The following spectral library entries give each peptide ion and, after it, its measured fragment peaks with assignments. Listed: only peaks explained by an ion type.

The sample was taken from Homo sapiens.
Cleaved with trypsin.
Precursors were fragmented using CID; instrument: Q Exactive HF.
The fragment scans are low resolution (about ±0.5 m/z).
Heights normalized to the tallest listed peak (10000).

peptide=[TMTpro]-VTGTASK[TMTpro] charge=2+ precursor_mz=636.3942
[376.27,2625] <a(1)>
[404.31,6553] <b(1)>
[405.38,502] <b(1) iso1>
[451.30,2695] <y(1)>
[452.23,417] <y(1) iso1>
[505.38,1714] <b(2)>
[538.30,2469] <y(2)>
[539.28,414] <y(2) iso1>
[544.32,326] <b(3)-18>
[562.32,1094] <b(3)>
[609.36,1951] <y(3)>
[610.16,333] <y(3) iso1>
[627.50,5605] <parent-18^2>
[645.31,322] <b(4)-18>
[663.34,1361] <b(4)>
[710.41,1033] <y(4)>
[716.43,313] <b(5)-18>
[734.42,1686] <b(5)>
[735.41,417] <b(5) iso1>
[767.44,2446] <y(5)>
[768.40,640] <y(5) iso1>
[821.48,1323] <b(6)>
[822.43,425] <b(6) iso1>
[868.46,10000] <y(6)>
[869.44,1603] <y(6) iso1>
Confidence: very high

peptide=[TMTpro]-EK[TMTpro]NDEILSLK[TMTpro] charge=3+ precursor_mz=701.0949
[451.29,5560] <y(1)>
[452.21,574] <y(1) iso1>
[548.41,9542] <b(4)^2>
[564.41,3296] <y(2)>
[565.35,433] <y(2) iso1>
[612.93,5750] <b(5)^2>
[651.42,6996] <y(3)>
[652.41,1029] <y(3) iso1>
[669.48,10000] <b(6)^2>
[726.02,7371] <b(7)^2>
[760.55,3255] <b(8)-18^2>
[764.52,4576] <y(4)>
[765.44,994] <y(4) iso1>
[769.50,4129] <b(8)^2>
[817.03,3160] <b(9)-18^2>
[826.07,2401] <b(9)^2>
[877.64,1665] <y(5)>
[1006.63,3564] <y(6)>
[1007.63,1112] <y(6) iso1>
[1121.63,476] <y(7)>
Confidence: very high